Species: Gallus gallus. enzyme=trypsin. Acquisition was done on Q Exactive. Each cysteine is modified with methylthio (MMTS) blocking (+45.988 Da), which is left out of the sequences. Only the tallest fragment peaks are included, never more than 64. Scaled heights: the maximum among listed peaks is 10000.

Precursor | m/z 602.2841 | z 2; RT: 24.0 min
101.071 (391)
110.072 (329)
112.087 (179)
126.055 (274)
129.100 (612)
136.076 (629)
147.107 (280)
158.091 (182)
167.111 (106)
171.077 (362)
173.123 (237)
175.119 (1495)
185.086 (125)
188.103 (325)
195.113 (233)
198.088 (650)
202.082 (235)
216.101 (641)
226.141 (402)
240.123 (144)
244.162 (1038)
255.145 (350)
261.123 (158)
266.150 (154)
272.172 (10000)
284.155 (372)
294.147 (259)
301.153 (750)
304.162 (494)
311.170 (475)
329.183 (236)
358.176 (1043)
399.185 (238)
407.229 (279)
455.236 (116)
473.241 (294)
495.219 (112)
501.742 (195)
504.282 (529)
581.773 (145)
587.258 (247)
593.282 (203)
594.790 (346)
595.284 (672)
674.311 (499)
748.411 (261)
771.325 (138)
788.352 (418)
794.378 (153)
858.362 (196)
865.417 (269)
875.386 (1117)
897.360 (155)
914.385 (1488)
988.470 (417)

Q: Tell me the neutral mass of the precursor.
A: M = (m/z − 1.00728) × 2 = 1202.554 Da.

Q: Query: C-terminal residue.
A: Residue: arginine (R).

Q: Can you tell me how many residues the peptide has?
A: Residue count: 11.

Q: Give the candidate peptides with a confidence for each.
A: QSISNSEADPR
Conf.: almost certain

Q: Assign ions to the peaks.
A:
101.07 a1
112.09 immonium R-NH3
158.09 y1-NH3
175.12 y1
188.10 a2
198.09 b2-H2O
202.08 int(SN)
216.10 b2
255.15 y2-NH3
272.17 y2
311.17 b3-H2O
329.18 b3
399.19 b4-NH3
593.28 precursor-H2O 2+
674.31 y6
771.33 y7-NH3
788.35 y7
858.36 y8-NH3
875.39 y8
914.39 b9-H2O
988.47 y9

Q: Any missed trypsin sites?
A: None.